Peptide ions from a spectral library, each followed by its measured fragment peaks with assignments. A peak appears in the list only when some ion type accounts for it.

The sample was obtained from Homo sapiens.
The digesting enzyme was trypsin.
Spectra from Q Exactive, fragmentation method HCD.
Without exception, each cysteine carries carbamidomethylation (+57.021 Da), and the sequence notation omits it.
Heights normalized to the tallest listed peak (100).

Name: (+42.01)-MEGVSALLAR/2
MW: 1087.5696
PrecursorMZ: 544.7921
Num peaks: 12
187.072 16 EG internal
246.156 7 y2
272.161 7 SAL internal
303.101 35 b2
342.215 4 y3-NH3
359.242 8 y3
360.125 31 b3
472.325 18 y4
630.395 100 y6
729.455 6 y7
786.484 44 y8
915.522 7 y9
Confidence: 0.99